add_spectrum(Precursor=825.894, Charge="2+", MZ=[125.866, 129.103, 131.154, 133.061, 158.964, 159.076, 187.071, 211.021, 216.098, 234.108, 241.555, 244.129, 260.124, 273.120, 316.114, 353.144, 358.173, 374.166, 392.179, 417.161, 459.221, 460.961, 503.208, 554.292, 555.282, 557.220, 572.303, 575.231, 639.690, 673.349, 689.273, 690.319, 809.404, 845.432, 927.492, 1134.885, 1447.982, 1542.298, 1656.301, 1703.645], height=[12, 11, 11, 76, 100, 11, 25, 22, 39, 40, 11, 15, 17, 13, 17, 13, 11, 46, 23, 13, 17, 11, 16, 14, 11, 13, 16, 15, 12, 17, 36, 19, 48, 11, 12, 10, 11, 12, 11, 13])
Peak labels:
133.06 y(1) +N
234.11 y(2) +T
392.18 y(4) +TG
244.13 b(3) +SGV
358.17 b(4) +N
459.22 b(5) +T
572.30 b(6) +L
673.35 b(7) +T
845.43 b(9) +TA
216.10 y(2)-H2O
273.12 y(3)-H2O
374.17 y(4)-H2O
503.21 y(5)-H2O
689.27 y(7)-H2O
554.29 b(6)-H2O
555.28 b(6)-NH3
927.49 b(10)-NH3
159.08 internal TG
187.07 internal GE
260.12 internal TGT
316.11 internal GEE
417.16 internal GEET
Best hit: SGVNTLTTAVGEETGTN, probability 99%
PTMs: none
Chemical formula: C66H111N19O30
Explained intensity: 58%
Bonds covered: 9 of 16
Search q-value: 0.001
Source protein: Uncharacterized protein (NVIE_016740, A0A060HS03)
Position in protein: 882-898
Protein's organism: Nitrososphaera viennensis
Specificity: one end was not made by the enzyme
Order not shown by the fragments: S1-V3, T8-A9, V10-E13, T14-G15

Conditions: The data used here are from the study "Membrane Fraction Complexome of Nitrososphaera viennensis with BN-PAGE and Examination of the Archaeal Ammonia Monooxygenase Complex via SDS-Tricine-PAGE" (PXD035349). The sample under study is from Nitrososphaera viennensis EN76. Recorded for this sample: strain: EN76; material: membrane fraction; medium: freshwater medium with ammonium chloride and pyruvate; setting: continuous bioreactor culture; extract: n-dodecyl-beta-D-maltoside solubilised membrane proteins, gel bands. The protease here was trypsin. Spectrometer: Q Exactive HF. Fragment m/z values are singly charged equivalents where a charge could be assigned, and as recorded otherwise.